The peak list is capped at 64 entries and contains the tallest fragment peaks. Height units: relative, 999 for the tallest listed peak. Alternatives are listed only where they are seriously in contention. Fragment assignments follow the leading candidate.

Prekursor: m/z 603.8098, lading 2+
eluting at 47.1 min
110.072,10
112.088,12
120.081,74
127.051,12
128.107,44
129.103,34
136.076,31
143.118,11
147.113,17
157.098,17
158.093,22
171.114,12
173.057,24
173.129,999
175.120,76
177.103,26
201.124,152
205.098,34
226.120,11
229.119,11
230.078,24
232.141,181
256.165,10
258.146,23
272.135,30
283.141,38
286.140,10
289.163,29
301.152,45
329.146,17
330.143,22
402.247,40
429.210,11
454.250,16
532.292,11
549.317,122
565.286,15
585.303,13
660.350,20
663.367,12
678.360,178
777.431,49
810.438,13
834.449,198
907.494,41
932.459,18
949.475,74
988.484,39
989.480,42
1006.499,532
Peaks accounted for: 175.120 [y1+]; 289.163 [y2+]; 402.247 [y3+]; 549.317 [y4+]; 678.360 [y5+]; 777.431 [y6+]; 834.449 [y7+]; 949.475 [y8+]; 1006.499 [y9+]; 201.124 [b2+]; 258.146 [b3+]; 158.093 [y1-NH3+]; 272.135 [y2-NH3+]; 532.292 [y4-NH3+]; 660.350 [y5-H2O+]; 932.459 [y8-NH3+]; 988.484 [y9-H2O+]; 989.480 [y9-NH3+]; 173.129 [a2+]; 129.103 [int GV-CO]; 143.118 [int IG-CO]; 157.098 [int GV]; 171.114 [int IG]; 173.057 [int GN(deam)]; 229.119 [int VE]; 230.078 [int GN(deam)G]; 286.140 [int IGN(deam)]; 329.146 [int GN(deam)GV]; 112.088 [immonium R-NH3]; 120.081 [immonium F]
Sequence: SIGN(deam)GVEFLNR
Confidence in the match: 99%
Also possible: none
Modified residues: deamidation on N4 | Formula: C52H83N15O18 | Precursor error: +0.8 ppm | Matched intensity: 83% | Precursor neutral mass: 1205.605 Da | Order not fixed by the main ion series: S1-I2

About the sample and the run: The digestion used trypsin. Precursors were fragmented using HCD.